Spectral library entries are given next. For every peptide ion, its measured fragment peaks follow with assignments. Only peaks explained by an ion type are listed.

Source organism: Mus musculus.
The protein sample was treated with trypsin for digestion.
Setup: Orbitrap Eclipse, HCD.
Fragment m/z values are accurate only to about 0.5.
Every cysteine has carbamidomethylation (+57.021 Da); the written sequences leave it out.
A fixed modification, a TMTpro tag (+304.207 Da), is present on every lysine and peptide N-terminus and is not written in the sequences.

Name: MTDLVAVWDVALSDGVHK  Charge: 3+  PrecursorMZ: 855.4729
294.9	42	y2++
373.0	31	y4++
436.4	13	b1
451.4	57	y1
588.6	70	y2
652.4	33	b3
726.6	21	y4-H2O
744.6	25	y4
765.6	32	b4
766.2	20	y11++
859.6	48	y5
860.5	17	y5 isotope
864.6	37	b5
935.8	100	b6
936.7	33	b6 isotope
1034.8	46	b7
1035.8	38	b7 isotope
1059.9	47	y7
1131.0	45	y8
1132.0	10	y8 isotope
1202.9	15	b8-H2O
1230.0	12	y9
1336.0	29	b9
Assignment confidence: 0.99

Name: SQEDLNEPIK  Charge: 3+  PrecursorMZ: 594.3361
226.2	13	y1++
331.3	29	y3++
382.9	11	b4++
392.3	14	b1
451.4	93	y1
452.4	23	y1 isotope
520.5	23	b2
521.5	5	b2 isotope
561.1	12	b7++
564.6	41	y2
565.6	9	y2 isotope
649.5	16	b3
650.4	6	b3 isotope
661.6	100	y3
662.7	32	y3 isotope
746.5	5	b4-H2O
764.5	100	b4
877.6	29	b5
904.6	2	y5
1120.7	16	b7
1121.8	13	b7 isotope
Assignment confidence: 0.99

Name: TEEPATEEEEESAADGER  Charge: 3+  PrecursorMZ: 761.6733
361.3	47	y3
362.4	6	y3 isotope
381.3	11	b4++
406.4	7	b1
476.3	13	y4
535.5	12	b2
547.4	20	y5
548.4	3	y5 isotope
618.4	17	y6
619.4	3	y6 isotope
636.6	6	a3
664.6	100	b3
705.5	30	y7
706.6	5	y7 isotope
832.6	38	b5
834.5	24	y8
835.7	4	y8 isotope
915.6	11	b6-H2O
916.6	2	b6-H2O isotope
933.8	14	b6
945.6	5	y9-H2O
963.6	21	y9
964.5	5	y9 isotope
1044.8	4	b7-H2O
1062.8	14	b7
1063.9	3	b7 isotope
1074.6	6	y10-H2O
1092.7	16	y10
1191.9	9	b8
1192.8	2	b8 isotope
1320.8	5	b9
1332.7	4	y12-H2O
Assignment confidence: 0.99